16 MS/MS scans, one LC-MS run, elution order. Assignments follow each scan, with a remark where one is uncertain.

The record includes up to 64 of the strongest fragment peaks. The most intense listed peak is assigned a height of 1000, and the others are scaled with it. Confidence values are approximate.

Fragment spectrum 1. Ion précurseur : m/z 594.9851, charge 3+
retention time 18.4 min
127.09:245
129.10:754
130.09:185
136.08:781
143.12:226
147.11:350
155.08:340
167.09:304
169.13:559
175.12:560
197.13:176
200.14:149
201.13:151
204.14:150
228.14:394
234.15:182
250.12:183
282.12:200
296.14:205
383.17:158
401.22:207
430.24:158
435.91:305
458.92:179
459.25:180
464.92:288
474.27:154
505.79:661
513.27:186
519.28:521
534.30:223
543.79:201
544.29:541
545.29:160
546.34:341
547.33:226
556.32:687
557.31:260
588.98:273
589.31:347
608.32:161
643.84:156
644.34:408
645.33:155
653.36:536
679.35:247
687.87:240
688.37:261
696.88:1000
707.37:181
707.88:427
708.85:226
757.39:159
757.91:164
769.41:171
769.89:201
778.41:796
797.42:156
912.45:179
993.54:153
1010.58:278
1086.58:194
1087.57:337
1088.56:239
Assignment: GGIYSH(cam)TPVSLGRPER - 90%
What each peak is:
y1 +R	175.12
y3 +PE	401.22
y9	1010.58
y9^2	505.79
y10^2 +T	556.32
y11^2 +H(cam)	653.36
y12^2 +S	696.88
y13^2 +Y	778.41
y13^3	519.28
b3 +GGI	228.14
y12-H2O^2	687.87
y13-NH3^2	769.89
a3	200.14
precursor-H2O^3	588.98
precursor-NH3^3	589.31
internal PV-CO	169.13
internal PV	197.13
internal SL	201.13
internal SH(cam)	282.12
internal H(cam)T	296.14
imm Y	136.08
y12-H2O^2 isotope	688.37

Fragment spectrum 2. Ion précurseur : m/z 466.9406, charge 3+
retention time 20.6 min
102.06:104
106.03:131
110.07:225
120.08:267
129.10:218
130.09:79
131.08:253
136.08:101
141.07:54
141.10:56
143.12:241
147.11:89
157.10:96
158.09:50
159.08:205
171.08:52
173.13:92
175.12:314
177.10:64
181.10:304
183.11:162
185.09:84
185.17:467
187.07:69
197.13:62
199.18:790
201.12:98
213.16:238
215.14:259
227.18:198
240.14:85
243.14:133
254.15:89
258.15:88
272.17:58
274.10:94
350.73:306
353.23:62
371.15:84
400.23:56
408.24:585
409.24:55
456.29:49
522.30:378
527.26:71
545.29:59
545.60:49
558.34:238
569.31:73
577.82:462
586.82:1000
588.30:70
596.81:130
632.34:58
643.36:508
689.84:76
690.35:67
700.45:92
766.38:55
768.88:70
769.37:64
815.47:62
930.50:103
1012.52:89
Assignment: IIELDDK(me)GQVVR - 90%
What each peak is:
y1 +R	175.12
y5	558.34
y6 +K(me)	700.45
y6^2	350.73
y7 +D	815.47
y7^2	408.24
y9^2 +LD	522.30
y10^2 +E	586.82
y11^2 +I	643.36
b2 +II	227.18
y1-NH3	158.09
y10-H2O^2	577.82
a2	199.18
internal IE-CO	215.14
internal IE	243.14
internal DK(me)	258.15
imm E	102.06

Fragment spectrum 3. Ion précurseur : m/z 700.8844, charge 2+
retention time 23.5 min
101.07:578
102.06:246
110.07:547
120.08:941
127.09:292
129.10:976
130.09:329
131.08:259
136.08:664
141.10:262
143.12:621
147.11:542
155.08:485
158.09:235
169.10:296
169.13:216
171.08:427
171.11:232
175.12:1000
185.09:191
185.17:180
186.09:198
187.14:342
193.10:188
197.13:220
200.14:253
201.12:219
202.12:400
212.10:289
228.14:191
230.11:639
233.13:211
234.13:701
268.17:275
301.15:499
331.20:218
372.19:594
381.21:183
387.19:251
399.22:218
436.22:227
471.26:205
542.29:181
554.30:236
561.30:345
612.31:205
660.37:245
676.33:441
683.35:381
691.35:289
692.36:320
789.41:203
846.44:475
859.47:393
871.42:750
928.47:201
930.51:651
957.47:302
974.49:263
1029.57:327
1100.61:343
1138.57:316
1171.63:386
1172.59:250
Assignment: (cam)-TAAAVAAQSGILDR - 70% / another sequence or form - 30%
What each peak is:
y1 +R	175.12
y6	660.37
y8 +AQ	859.47
y9 +A	930.51
y10 +V	1029.57
y11 +A	1100.61
y12 +A	1171.63
b2 +(cam)-TA	230.11
b3 +A	301.15
b4 +A	372.19
b5 +V	471.26
b6 +A	542.29
y1-NH3	158.09
b2-H2O	212.10
a1	131.08
a2	202.12
precursor-NH3^2	692.36
imm Q	101.07

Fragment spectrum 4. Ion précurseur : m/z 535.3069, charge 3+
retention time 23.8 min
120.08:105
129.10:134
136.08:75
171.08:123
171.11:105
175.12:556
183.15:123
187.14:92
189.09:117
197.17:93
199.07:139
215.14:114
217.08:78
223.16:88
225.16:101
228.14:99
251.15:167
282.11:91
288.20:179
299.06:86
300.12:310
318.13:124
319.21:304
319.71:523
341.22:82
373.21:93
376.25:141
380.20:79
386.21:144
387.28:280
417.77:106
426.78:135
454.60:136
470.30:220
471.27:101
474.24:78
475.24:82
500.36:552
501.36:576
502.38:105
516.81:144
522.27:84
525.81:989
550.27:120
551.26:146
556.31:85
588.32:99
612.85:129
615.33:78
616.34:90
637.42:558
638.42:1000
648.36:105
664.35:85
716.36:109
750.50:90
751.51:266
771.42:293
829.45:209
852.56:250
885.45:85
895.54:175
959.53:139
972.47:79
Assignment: not identified

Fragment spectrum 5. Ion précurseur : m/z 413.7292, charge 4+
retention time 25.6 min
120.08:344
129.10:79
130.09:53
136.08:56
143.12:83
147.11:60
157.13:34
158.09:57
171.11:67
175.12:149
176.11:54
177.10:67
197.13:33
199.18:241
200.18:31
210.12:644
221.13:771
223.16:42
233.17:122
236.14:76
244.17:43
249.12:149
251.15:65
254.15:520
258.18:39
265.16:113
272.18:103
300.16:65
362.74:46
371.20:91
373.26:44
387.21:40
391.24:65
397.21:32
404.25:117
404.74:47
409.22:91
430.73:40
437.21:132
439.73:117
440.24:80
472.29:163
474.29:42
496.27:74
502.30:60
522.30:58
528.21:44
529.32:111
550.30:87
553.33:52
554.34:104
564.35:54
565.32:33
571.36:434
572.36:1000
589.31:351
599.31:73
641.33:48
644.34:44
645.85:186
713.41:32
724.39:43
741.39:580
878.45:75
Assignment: TFIIGELHPDD(me)RPK - 65% / TFIIGELHPDDR(me)PK - 20% / another sequence or form - 15%
The peaks do not settle the modification site.
What each peak is, taking the likeliest candidate:
y1 +K	147.11
y2 +P	244.17
y4 +D(me)R	529.32
y4^2	265.16
y5 +D	644.34
y6 +P	741.39
y6^2	371.20
y7 +H	878.45
y7^2	439.73
y8^2 +L	496.27
y10^2 +GE	589.31
y11^2 +I	645.85
b2 +TF	249.12
y1-H2O	129.10
y1-NH3	130.09
y7-H2O^2	430.73
a2	221.13
precursor-H2O^4	409.22
internal GELH	437.21
imm F	120.08

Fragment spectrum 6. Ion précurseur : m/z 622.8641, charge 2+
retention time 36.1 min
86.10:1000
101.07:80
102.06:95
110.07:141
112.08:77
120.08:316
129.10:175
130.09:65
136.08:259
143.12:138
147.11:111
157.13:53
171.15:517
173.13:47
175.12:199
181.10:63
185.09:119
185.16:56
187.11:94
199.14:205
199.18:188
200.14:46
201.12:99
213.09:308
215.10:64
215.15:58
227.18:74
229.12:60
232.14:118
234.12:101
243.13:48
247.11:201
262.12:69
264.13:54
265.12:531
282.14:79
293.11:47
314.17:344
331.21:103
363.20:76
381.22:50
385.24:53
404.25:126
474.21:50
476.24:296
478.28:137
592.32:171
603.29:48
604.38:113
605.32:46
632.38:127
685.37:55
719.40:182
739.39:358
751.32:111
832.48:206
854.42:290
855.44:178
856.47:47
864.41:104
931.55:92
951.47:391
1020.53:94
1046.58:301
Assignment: VVDVLDSIK(fo)TK - 90%
What each peak is:
y1 +K	147.11
y3 +K(fo)T	404.25
y6 +DSI	719.40
y7 +L	832.48
y8 +V	931.55
y9 +D	1046.58
b2 +VV	199.14
b3 +D	314.17
y1-H2O	129.10
y1-NH3	130.09
a2	171.15
imm L/I	86.10

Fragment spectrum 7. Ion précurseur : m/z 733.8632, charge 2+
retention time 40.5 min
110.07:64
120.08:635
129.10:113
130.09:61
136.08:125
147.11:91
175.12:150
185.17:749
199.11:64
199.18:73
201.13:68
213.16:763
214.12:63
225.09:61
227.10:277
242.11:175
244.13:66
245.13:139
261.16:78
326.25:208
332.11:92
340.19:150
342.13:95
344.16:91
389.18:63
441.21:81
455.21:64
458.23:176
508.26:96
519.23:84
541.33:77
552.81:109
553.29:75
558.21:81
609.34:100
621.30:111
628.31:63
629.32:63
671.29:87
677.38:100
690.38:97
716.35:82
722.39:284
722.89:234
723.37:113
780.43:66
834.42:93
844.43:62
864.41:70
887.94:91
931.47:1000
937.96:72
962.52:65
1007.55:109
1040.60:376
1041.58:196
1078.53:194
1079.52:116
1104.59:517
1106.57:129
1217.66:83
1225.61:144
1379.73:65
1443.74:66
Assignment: (cam)-SPFFPNVYPGER - 45% / another sequence or form - 55%
What each peak is:
y1 +R	175.12
y4 +PGE	458.23
y5 +Y	621.30
y7 +NV	834.42
y8 +P	931.47
y9 +F	1078.53
y10 +F	1225.61
b2 +(cam)-SP	242.11
b3 +F	389.18
y3-NH3	344.16
y4-NH3	441.21
a2	214.12
internal PNVYPG	628.31
imm F	120.08
imm Y	136.08

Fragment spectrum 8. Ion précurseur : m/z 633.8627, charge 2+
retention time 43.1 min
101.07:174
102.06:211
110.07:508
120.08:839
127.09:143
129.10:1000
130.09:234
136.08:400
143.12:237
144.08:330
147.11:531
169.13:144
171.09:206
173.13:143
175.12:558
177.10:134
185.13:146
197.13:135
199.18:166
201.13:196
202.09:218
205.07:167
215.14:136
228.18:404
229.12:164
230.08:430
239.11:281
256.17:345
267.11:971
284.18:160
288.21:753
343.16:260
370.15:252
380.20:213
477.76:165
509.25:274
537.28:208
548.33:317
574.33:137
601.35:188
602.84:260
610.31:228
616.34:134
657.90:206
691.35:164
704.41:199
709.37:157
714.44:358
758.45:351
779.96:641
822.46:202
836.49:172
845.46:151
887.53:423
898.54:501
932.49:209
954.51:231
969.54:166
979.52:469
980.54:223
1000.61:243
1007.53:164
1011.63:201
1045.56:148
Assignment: (fo)-THIETVINALK - 25% / T(fo)HIETVINALK - 5% / another sequence or form - 70%
The peaks do not settle the modification site.
What each peak is, taking the likeliest candidate:
y1 +K	147.11
y8	887.53
y9 +I	1000.61
b2 +(fo)-TH	267.11
b3 +I	380.20
b4 +E	509.25
b6 +TV	709.37
b7 +I	822.46
b9 +NA	1007.53
y1-H2O	129.10
y1-NH3	130.09
b6-H2O	691.35
a1	102.06
a2	239.11
imm H	110.07

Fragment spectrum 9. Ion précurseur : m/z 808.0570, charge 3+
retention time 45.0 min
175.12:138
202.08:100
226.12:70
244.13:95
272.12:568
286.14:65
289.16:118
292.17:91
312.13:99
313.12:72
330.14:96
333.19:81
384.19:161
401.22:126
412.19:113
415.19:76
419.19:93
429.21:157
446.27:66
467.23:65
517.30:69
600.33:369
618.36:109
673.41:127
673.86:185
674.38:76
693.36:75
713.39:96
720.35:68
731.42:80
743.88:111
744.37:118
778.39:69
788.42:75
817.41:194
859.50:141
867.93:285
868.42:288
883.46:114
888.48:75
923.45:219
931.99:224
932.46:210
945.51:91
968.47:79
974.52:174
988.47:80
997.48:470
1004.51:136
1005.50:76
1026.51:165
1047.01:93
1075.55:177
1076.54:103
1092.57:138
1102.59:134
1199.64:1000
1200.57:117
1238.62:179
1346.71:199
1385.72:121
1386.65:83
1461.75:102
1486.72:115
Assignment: AGSNVMQTFTFYASEDK(me)LENR - 55% / AGSNVMQTFTFYASEDKLE(me)NR - 30% / another sequence or form - 15%
The peaks do not settle the modification site.
What each peak is, taking the likeliest candidate:
y1 +R	175.12
y2 +N	289.16
y5 +K(me)LE	673.41
y6 +D	788.42
y8 +SE	1004.51
y9 +A	1075.55
y10 +Y	1238.62
y12 +TF	1486.72
y12^2	743.88
y13^2 +F	817.41
y14^2 +T	867.93
y16^2 +MQ	997.48
y17^2 +V	1047.01
b4	330.14
b5 +V	429.21
y15-NH3^2	923.45
y16-H2O^2	988.47
b4-H2O	312.13
b4-NH3	313.12
b5-NH3	412.19
a5	401.22

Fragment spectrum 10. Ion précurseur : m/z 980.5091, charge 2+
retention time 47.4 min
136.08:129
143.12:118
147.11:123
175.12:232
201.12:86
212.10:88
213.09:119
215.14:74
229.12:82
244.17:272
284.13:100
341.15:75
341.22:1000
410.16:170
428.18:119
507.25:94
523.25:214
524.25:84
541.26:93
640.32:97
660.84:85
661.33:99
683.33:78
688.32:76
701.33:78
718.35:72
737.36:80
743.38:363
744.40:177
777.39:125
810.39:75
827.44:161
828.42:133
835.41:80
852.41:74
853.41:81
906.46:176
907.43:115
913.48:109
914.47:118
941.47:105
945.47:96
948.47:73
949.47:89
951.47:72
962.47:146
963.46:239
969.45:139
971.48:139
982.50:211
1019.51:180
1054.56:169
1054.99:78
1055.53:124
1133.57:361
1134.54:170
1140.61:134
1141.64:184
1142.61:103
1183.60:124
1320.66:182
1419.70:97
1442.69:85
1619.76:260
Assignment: (fo)-SPAGSIVHELNPNFQPPK - 80% / another sequence or form - 20%
What each peak is:
y1 +K	147.11
y2 +P	244.17
y3 +P	341.22
y7	827.44
y8 +N	941.47
y9 +L	1054.56
y10 +E	1183.60
y11 +H	1320.66
y11^2	660.84
b2 +(fo)-SP	213.09
b3 +A	284.13
b4 +G	341.15
b5 +S	428.18
b6 +I	541.26
b7 +V	640.32
b8 +H	777.39
b10 +EL	1019.51
b11 +N	1133.57
b15	1619.76
b15^2	810.39
b17^2 +PP	907.43
y17-NH3^2	914.47
b5-H2O	410.16
b6-H2O	523.25
b14-H2O^2	737.36
precursor-H2O^2	971.48
internal SI	201.12
internal NP	212.10

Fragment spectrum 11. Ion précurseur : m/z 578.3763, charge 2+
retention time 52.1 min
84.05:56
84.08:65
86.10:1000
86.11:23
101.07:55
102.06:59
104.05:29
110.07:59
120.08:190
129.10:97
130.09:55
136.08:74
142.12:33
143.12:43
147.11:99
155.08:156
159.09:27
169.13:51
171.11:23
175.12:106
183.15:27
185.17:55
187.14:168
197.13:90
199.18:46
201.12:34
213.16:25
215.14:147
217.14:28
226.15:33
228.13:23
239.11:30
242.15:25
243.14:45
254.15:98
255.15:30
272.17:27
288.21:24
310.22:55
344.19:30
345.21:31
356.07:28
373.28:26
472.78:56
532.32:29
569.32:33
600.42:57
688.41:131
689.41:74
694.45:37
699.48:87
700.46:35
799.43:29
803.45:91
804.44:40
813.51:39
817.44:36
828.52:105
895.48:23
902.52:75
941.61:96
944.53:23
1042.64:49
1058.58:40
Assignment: ITLEVAK(fo)LIK - 90%
What each peak is:
y1 +K	147.11
y3 +LI	373.28
y5 +AK(fo)	600.42
y6 +V	699.48
y7 +E	828.52
y8 +L	941.61
y9 +T	1042.64
b2 +IT	215.14
y1-H2O	129.10
y1-NH3	130.09
b2-H2O	197.13
b3-H2O	310.22
a2	187.14
internal VA-CO	143.12
internal VA	171.11
internal AK(fo)	228.13
internal LE	243.14
imm E-H2O	84.05
imm K-NH3	84.08
imm L/I	86.10
imm E	102.06

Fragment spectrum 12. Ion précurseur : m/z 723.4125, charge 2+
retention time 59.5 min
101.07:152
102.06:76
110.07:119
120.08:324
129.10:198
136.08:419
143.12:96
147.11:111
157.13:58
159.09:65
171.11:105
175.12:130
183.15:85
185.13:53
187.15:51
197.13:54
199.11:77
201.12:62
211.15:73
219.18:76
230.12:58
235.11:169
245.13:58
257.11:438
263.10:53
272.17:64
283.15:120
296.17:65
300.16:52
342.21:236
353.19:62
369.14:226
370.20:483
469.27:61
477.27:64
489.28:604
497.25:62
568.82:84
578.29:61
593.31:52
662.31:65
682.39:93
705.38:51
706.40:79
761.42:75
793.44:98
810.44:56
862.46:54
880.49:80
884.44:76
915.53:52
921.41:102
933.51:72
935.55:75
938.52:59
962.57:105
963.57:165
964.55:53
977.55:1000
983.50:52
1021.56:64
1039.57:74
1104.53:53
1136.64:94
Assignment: (fo)-VELVPPTPAEIPR - 85% / another sequence or form - 15%
What each peak is:
y1 +R	175.12
y2 +P	272.17
y6	682.39
y8 +PT	880.49
y9 +P	977.55
y9^2	489.28
b2 +(fo)-VE	257.11
b3 +L	370.20
b4 +V	469.27
a3	342.21
imm E	102.06

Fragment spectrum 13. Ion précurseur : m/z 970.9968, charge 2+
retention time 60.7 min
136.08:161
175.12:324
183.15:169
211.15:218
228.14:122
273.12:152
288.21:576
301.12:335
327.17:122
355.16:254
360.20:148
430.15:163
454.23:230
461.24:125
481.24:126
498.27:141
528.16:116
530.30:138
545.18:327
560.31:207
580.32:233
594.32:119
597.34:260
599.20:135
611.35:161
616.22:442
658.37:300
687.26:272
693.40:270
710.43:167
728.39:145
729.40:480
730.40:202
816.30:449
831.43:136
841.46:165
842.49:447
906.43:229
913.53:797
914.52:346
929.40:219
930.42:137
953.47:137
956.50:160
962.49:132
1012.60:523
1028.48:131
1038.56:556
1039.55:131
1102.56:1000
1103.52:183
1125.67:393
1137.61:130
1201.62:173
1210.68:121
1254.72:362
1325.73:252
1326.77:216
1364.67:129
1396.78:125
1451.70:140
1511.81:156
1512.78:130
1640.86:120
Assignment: (cam)-NEEDAAELVALAQAVNAR - 60% / NE(cam)EDAAELVALAQAVNAR - 15% / another sequence or form - 25%
The peaks do not settle the modification site.
What each peak is, taking the likeliest candidate:
y1 +R	175.12
y3 +NA	360.20
y5 +AV	530.30
y6 +Q	658.37
y7 +A	729.40
y8 +L	842.49
y9 +A	913.53
y10 +V	1012.60
y11 +L	1125.67
y12 +E	1254.72
y13 +A	1325.73
y14 +A	1396.78
y15 +D	1511.81
y16 +E	1640.86
b2 +(cam)-NE	301.12
b3 +E	430.15
b4 +D	545.18
b5 +A	616.22
b6 +A	687.26
b7 +E	816.30
b4-NH3	528.16
b5-NH3	599.20
a2	273.12
precursor-NH3^2	962.49

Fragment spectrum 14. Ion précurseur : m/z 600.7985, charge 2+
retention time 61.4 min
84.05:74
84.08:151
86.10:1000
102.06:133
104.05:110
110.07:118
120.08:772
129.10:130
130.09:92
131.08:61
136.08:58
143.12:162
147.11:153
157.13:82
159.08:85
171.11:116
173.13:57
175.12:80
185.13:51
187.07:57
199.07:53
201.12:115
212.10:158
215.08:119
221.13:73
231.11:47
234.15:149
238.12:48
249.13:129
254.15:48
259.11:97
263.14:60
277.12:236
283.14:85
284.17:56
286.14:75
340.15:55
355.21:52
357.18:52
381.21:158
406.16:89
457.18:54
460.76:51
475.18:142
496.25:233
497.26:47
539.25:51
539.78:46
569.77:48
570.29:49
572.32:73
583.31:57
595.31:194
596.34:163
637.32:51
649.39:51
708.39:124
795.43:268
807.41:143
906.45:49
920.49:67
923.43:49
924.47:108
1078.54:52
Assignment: (fo)-TFESLVDFSK - 80% / another sequence or form - 20%
What each peak is:
y1 +K	147.11
y2 +S	234.15
y3 +F	381.21
y4 +D	496.25
y5 +V	595.31
y6 +L	708.39
y7 +S	795.43
y8 +E	924.47
b2 +(fo)-TF	277.12
b3 +E	406.16
y1-H2O	129.10
y1-NH3	130.09
y8-H2O	906.45
b2-H2O	259.11
b4-H2O	475.18
a1	102.06
a2	249.13
internal SL-CO	173.13
internal SL	201.12
imm E-H2O	84.05
imm K-NH3	84.08
imm L/I	86.10
imm F	120.08

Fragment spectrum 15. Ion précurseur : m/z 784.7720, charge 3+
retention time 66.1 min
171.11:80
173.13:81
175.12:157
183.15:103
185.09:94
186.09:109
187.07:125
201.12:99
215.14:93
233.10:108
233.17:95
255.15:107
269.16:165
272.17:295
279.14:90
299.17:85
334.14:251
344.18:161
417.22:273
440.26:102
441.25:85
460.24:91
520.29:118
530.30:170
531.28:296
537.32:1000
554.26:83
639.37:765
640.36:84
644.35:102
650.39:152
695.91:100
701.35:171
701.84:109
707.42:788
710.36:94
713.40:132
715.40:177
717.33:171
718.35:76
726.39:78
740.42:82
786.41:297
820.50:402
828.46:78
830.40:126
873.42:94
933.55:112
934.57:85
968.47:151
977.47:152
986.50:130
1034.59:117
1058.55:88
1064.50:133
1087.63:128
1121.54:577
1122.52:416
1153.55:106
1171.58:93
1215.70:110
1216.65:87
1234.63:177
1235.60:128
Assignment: EMAGDNK(me)LLGQFTLIGIPPAPR - 50% / E(me)MAGDNKLLGQFTLIGIPPAPR - 20% / EMAGD(me)NKLLGQFTLIGIPPAPR - 15%
The peaks do not settle the modification site.
What each peak is, taking the likeliest candidate:
y1 +R	175.12
y2 +P	272.17
y4 +PA	440.26
y5 +P	537.32
y5^2	269.16
y6 +I	650.39
y7 +G	707.42
y8 +I	820.50
b8	873.42
b9 +L	986.50
b11 +GQ	1171.58
b13^2 +FT	710.36
y2-NH3	255.15
y5-NH3	520.29
b9-H2O	968.47
b11-H2O	1153.55
b13-H2O^2	701.35
b13-NH3^2	701.84
a2	233.10
internal LGQ	299.17

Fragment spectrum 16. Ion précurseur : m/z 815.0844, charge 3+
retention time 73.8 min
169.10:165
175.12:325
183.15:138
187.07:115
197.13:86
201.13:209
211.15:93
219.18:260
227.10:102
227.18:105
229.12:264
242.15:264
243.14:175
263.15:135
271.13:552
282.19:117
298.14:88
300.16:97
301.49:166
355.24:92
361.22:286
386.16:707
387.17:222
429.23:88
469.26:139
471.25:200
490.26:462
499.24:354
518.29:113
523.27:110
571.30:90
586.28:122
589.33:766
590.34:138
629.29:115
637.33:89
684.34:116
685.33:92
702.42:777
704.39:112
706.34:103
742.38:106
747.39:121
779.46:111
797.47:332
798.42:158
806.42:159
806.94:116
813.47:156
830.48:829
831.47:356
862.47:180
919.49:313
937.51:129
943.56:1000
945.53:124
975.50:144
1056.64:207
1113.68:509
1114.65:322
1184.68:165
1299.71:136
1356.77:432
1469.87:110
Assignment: (fo)-ELDLSNNC(cam)LGDAGILQLVESVR - 90%
What each peak is:
y1 +R	175.12
y3 +SV	361.22
y4 +E	490.26
y5 +V	589.33
y6 +L	702.42
y7 +Q	830.48
y8 +L	943.56
y9 +I	1056.64
y10 +G	1113.68
y11 +A	1184.68
y12 +D	1299.71
y13 +G	1356.77
b2 +(fo)-EL	271.13
b3 +D	386.16
b4 +L	499.24
b5 +S	586.28
y15-H2O^2	806.42
y15-NH3^2	806.94
a2	243.14
internal DA	187.07
internal LS	201.13
internal LD	229.12
internal LQ	242.15
internal ILQ	355.24

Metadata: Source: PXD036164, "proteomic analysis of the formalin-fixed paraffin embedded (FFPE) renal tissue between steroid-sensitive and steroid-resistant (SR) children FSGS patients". The sample analysed here came from Homo sapiens. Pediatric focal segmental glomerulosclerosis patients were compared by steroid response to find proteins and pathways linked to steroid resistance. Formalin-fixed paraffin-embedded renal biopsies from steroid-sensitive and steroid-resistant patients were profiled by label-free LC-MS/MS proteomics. Recorded for this sample: material: kidney biopsy, formalin-fixed paraffin-embedded; clinical group: focal segmental glomerulosclerosis (children). The protease here was trypsin. Spectra were recorded on Q Exactive HF using HCD fragmentation.